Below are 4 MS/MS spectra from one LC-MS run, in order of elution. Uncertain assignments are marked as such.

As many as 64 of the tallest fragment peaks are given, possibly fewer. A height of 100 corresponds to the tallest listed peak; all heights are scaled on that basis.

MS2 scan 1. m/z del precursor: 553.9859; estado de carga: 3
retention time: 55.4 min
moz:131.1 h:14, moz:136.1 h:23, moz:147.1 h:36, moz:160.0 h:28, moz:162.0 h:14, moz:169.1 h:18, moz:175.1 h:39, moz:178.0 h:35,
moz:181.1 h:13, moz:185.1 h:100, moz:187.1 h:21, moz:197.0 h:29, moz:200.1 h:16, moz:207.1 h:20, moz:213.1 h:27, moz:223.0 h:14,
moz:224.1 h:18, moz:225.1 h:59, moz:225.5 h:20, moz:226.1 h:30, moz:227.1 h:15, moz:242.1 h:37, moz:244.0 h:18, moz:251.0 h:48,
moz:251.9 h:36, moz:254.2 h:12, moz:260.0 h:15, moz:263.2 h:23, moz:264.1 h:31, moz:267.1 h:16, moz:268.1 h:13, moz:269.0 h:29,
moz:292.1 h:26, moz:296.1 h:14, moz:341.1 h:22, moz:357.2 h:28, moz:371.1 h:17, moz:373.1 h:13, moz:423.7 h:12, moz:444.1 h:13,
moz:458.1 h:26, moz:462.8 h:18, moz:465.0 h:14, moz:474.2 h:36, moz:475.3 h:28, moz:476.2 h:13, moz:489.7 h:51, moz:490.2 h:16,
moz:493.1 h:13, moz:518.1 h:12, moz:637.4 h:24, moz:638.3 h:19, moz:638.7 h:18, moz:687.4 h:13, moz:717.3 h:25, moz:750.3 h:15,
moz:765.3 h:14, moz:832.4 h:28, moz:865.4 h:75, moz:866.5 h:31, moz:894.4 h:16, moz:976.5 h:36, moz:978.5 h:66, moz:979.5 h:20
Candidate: VLGESPVPH[Carbamidomethyl]TVLNLK - low
Identified fragments:
moz:131.1 h:14 label:?, moz:136.1 h:23 label:?, moz:147.1 h:36 label:y1+, moz:160.0 h:28 label:?, moz:162.0 h:14 label:?, moz:169.1 h:18 label:?, moz:175.1 h:39 label:?, moz:178.0 h:35 label:?,
moz:181.1 h:13 label:?, moz:185.1 h:100 label:a2+, moz:187.1 h:21 label:?, moz:197.0 h:29 label:?, moz:200.1 h:16 label:?, moz:207.1 h:20 label:?, moz:213.1 h:27 label:b2+, moz:223.0 h:14 label:?,
moz:224.1 h:18 label:?, moz:225.1 h:59 label:?, moz:225.5 h:20 label:?, moz:226.1 h:30 label:?, moz:227.1 h:15 label:?, moz:242.1 h:37 label:a3+ or y2-H2O+, moz:244.0 h:18 label:?, moz:251.0 h:48 label:?,
moz:251.9 h:36 label:?, moz:254.2 h:12 label:?, moz:260.0 h:15 label:y2+, moz:263.2 h:23 label:?, moz:264.1 h:31 label:?, moz:267.1 h:16 label:?, moz:268.1 h:13 label:?, moz:269.0 h:29 label:?,
moz:292.1 h:26 label:?, moz:296.1 h:14 label:?, moz:341.1 h:22 label:?, moz:357.2 h:28 label:y3-NH3+, moz:371.1 h:17 label:?, moz:373.1 h:13 label:?, moz:423.7 h:12 label:?, moz:444.1 h:13 label:?,
moz:458.1 h:26 label:?, moz:462.8 h:18 label:?, moz:465.0 h:14 label:?, moz:474.2 h:36 label:?, moz:475.3 h:28 label:?, moz:476.2 h:13 label:?, moz:489.7 h:51 label:y8++, moz:490.2 h:16 label:?,
moz:493.1 h:13 label:?, moz:518.1 h:12 label:?, moz:637.4 h:24 label:?, moz:638.3 h:19 label:?, moz:638.7 h:18 label:?, moz:687.4 h:13 label:y6+, moz:717.3 h:25 label:?, moz:750.3 h:15 label:?,
moz:765.3 h:14 label:?, moz:832.4 h:28 label:?, moz:865.4 h:75 label:?, moz:866.5 h:31 label:?, moz:894.4 h:16 label:?, moz:976.5 h:36 label:?, moz:978.5 h:66 label:y8+, moz:979.5 h:20 label:y8+ M+1

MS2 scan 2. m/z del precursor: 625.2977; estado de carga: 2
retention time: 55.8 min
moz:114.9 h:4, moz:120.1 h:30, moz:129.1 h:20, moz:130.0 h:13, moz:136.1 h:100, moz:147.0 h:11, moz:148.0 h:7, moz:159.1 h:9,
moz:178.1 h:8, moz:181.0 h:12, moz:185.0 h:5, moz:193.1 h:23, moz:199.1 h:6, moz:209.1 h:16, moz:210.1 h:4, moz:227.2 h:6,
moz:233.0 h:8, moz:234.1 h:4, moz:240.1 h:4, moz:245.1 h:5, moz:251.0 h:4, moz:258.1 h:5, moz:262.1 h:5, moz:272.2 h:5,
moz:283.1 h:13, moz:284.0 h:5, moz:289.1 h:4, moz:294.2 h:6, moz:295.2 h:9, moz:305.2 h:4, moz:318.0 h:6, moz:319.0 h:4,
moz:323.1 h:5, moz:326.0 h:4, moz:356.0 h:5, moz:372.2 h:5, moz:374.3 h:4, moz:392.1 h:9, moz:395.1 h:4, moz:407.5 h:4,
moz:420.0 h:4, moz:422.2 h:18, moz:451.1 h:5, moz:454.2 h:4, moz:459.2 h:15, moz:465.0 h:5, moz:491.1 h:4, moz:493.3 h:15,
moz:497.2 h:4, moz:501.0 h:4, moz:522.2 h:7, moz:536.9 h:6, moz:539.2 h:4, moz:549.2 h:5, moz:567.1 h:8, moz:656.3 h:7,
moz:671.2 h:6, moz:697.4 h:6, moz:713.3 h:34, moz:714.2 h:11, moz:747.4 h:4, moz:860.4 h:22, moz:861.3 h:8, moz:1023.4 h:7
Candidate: EPYFGYAGAFK - very high
Precursor mass error: -0.5 ppm; Cleavages seen: 8 of 10; Order taken from the database: E1-P2, G8-A9
Identified fragments:
moz:114.9 h:4 label:?, moz:120.1 h:30 label:immonium F, moz:129.1 h:20 label:y1-H2O+, moz:130.0 h:13 label:?, moz:136.1 h:100 label:immonium Y, moz:147.0 h:11 label:y1+, moz:148.0 h:7 label:?, moz:159.1 h:9 label:?,
moz:178.1 h:8 label:?, moz:181.0 h:12 label:?, moz:185.0 h:5 label:?, moz:193.1 h:23 label:?, moz:199.1 h:6 label:a2+, moz:209.1 h:16 label:b2-H2O+, moz:210.1 h:4 label:?, moz:227.2 h:6 label:b2+,
moz:233.0 h:8 label:?, moz:234.1 h:4 label:?, moz:240.1 h:4 label:?, moz:245.1 h:5 label:?, moz:251.0 h:4 label:?, moz:258.1 h:5 label:?, moz:262.1 h:5 label:?, moz:272.2 h:5 label:?,
moz:283.1 h:13 label:?, moz:284.0 h:5 label:?, moz:289.1 h:4 label:?, moz:294.2 h:6 label:y2+, moz:295.2 h:9 label:?, moz:305.2 h:4 label:?, moz:318.0 h:6 label:?, moz:319.0 h:4 label:?,
moz:323.1 h:5 label:?, moz:326.0 h:4 label:?, moz:356.0 h:5 label:?, moz:372.2 h:5 label:b3-H2O+, moz:374.3 h:4 label:?, moz:392.1 h:9 label:?, moz:395.1 h:4 label:?, moz:407.5 h:4 label:?,
moz:420.0 h:4 label:?, moz:422.2 h:18 label:y4+, moz:451.1 h:5 label:?, moz:454.2 h:4 label:?, moz:459.2 h:15 label:?, moz:465.0 h:5 label:?, moz:491.1 h:4 label:?, moz:493.3 h:15 label:y5+,
moz:497.2 h:4 label:?, moz:501.0 h:4 label:?, moz:522.2 h:7 label:?, moz:536.9 h:6 label:?, moz:539.2 h:4 label:?, moz:549.2 h:5 label:?, moz:567.1 h:8 label:?, moz:656.3 h:7 label:y6+,
moz:671.2 h:6 label:?, moz:697.4 h:6 label:?, moz:713.3 h:34 label:y7+, moz:714.2 h:11 label:y7+ M+1, moz:747.4 h:4 label:?, moz:860.4 h:22 label:y8+, moz:861.3 h:8 label:y8+ M+1, moz:1023.4 h:7 label:y9+

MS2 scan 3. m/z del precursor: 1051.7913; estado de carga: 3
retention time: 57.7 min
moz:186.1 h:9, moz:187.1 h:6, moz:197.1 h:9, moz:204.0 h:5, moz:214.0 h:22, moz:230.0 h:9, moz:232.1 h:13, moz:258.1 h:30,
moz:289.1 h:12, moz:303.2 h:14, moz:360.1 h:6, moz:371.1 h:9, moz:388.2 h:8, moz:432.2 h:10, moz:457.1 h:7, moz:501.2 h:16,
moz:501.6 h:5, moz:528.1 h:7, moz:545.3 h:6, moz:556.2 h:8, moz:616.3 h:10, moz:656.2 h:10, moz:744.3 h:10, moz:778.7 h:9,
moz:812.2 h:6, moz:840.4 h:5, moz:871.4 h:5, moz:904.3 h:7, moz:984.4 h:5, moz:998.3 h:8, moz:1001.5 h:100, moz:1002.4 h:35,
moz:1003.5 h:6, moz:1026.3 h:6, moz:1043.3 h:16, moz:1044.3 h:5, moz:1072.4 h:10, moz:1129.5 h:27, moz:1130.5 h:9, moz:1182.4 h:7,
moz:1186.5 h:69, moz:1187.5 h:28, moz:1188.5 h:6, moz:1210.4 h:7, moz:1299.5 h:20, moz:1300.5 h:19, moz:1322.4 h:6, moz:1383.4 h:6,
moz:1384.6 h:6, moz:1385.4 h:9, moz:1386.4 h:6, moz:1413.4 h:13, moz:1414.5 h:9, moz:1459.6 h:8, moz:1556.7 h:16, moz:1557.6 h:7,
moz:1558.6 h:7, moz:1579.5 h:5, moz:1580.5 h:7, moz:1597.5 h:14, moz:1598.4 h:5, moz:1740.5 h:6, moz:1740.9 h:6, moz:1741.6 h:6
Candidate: [Carbamidomethyl]-SSGVGEC[Carbamidomethyl]GDHPC[Carbamidomethyl]LPSPC[Carbamidomethyl]LGGAPC[Carbamidomethyl]QALEAGR - low
Identified fragments:
moz:186.1 h:9 label:?, moz:187.1 h:6 label:?, moz:197.1 h:9 label:?, moz:204.0 h:5 label:a2+, moz:214.0 h:22 label:b2-H2O+ or y2-H2O+, moz:230.0 h:9 label:?, moz:232.1 h:13 label:y2+ or b2+, moz:258.1 h:30 label:?,
moz:289.1 h:12 label:b3+, moz:303.2 h:14 label:y3+, moz:360.1 h:6 label:a4+, moz:371.1 h:9 label:b4-NH3+, moz:388.2 h:8 label:b4+, moz:432.2 h:10 label:y4+, moz:457.1 h:7 label:?, moz:501.2 h:16 label:y9++,
moz:501.6 h:5 label:?, moz:528.1 h:7 label:y5-NH3+, moz:545.3 h:6 label:y5+, moz:556.2 h:8 label:b6-H2O+, moz:616.3 h:10 label:y6+, moz:656.2 h:10 label:?, moz:744.3 h:10 label:y7+, moz:778.7 h:9 label:y15++,
moz:812.2 h:6 label:?, moz:840.4 h:5 label:?, moz:871.4 h:5 label:y17++, moz:904.3 h:7 label:y8+, moz:984.4 h:5 label:?, moz:998.3 h:8 label:?, moz:1001.5 h:100 label:y9+, moz:1002.4 h:35 label:y9+ M+1,
moz:1003.5 h:6 label:?, moz:1026.3 h:6 label:?, moz:1043.3 h:16 label:b10+, moz:1044.3 h:5 label:b10+ M+1, moz:1072.4 h:10 label:y10+, moz:1129.5 h:27 label:y11+, moz:1130.5 h:9 label:y11+ M+1, moz:1182.4 h:7 label:?,
moz:1186.5 h:69 label:y12+, moz:1187.5 h:28 label:y12+ M+1, moz:1188.5 h:6 label:?, moz:1210.4 h:7 label:y23++, moz:1299.5 h:20 label:y13+, moz:1300.5 h:19 label:?, moz:1322.4 h:6 label:?, moz:1383.4 h:6 label:y26++,
moz:1384.6 h:6 label:?, moz:1385.4 h:9 label:a13+, moz:1386.4 h:6 label:?, moz:1413.4 h:13 label:b13+, moz:1414.5 h:9 label:b13+ M+1, moz:1459.6 h:8 label:y14+, moz:1556.7 h:16 label:y15+, moz:1557.6 h:7 label:y15+ M+1,
moz:1558.6 h:7 label:?, moz:1579.5 h:5 label:b15-H2O+, moz:1580.5 h:7 label:?, moz:1597.5 h:14 label:b15+, moz:1598.4 h:5 label:b15+ M+1, moz:1740.5 h:6 label:?, moz:1740.9 h:6 label:y17+, moz:1741.6 h:6 label:?

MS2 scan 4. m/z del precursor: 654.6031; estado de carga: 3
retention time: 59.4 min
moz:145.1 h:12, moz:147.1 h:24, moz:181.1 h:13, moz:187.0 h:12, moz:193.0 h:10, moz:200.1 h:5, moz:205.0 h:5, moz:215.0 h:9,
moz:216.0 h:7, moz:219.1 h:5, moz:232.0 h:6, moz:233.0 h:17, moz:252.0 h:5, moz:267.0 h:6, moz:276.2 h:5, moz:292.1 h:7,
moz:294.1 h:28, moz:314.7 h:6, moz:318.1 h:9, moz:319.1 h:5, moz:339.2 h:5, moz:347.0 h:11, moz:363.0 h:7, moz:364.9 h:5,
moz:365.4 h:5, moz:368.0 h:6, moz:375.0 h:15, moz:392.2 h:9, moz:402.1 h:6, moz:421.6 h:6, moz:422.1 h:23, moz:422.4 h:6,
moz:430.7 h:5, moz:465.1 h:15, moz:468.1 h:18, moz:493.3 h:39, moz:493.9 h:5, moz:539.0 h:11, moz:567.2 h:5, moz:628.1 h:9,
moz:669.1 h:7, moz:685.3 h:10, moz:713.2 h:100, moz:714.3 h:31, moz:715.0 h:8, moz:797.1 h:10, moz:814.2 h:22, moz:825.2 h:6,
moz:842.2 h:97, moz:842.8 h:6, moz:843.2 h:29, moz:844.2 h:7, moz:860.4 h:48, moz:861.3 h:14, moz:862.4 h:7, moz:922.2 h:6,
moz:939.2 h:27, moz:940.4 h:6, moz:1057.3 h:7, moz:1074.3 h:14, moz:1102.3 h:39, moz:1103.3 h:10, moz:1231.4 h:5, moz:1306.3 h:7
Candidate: C[Pyro-carbamidomethyl]AC[Carbamidomethyl]SNHEPYFGYAGAFK - moderate
Identified fragments:
moz:145.1 h:12 label:?, moz:147.1 h:24 label:y1+, moz:181.1 h:13 label:?, moz:187.0 h:12 label:a2+, moz:193.0 h:10 label:?, moz:200.1 h:5 label:?, moz:205.0 h:5 label:?, moz:215.0 h:9 label:b2+,
moz:216.0 h:7 label:?, moz:219.1 h:5 label:?, moz:232.0 h:6 label:?, moz:233.0 h:17 label:?, moz:252.0 h:5 label:?, moz:267.0 h:6 label:?, moz:276.2 h:5 label:y2-H2O+, moz:292.1 h:7 label:?,
moz:294.1 h:28 label:y2+, moz:314.7 h:6 label:?, moz:318.1 h:9 label:?, moz:319.1 h:5 label:?, moz:339.2 h:5 label:?, moz:347.0 h:11 label:a3+, moz:363.0 h:7 label:?, moz:364.9 h:5 label:?,
moz:365.4 h:5 label:?, moz:368.0 h:6 label:?, moz:375.0 h:15 label:b3+, moz:392.2 h:9 label:?, moz:402.1 h:6 label:?, moz:421.6 h:6 label:?, moz:422.1 h:23 label:y4+, moz:422.4 h:6 label:?,
moz:430.7 h:5 label:y8++, moz:465.1 h:15 label:?, moz:468.1 h:18 label:?, moz:493.3 h:39 label:y5+, moz:493.9 h:5 label:?, moz:539.0 h:11 label:?, moz:567.2 h:5 label:?, moz:628.1 h:9 label:?,
moz:669.1 h:7 label:?, moz:685.3 h:10 label:?, moz:713.2 h:100 label:y7+ or b6+, moz:714.3 h:31 label:?, moz:715.0 h:8 label:?, moz:797.1 h:10 label:?, moz:814.2 h:22 label:a7+, moz:825.2 h:6 label:b7-NH3+,
moz:842.2 h:97 label:b7+, moz:842.8 h:6 label:?, moz:843.2 h:29 label:?, moz:844.2 h:7 label:?, moz:860.4 h:48 label:y8+, moz:861.3 h:14 label:y8+ M+1, moz:862.4 h:7 label:?, moz:922.2 h:6 label:b8-NH3+,
moz:939.2 h:27 label:b8+, moz:940.4 h:6 label:b8+ M+1, moz:1057.3 h:7 label:?, moz:1074.3 h:14 label:a9+, moz:1102.3 h:39 label:b9+, moz:1103.3 h:10 label:b9+ M+1, moz:1231.4 h:5 label:b10-H2O+, moz:1306.3 h:7 label:b11+

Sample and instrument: Digestion enzyme: trypsin. How were the ions fragmented? By HCD. Fragment masses are of low resolution, good to about 0.5 m/z.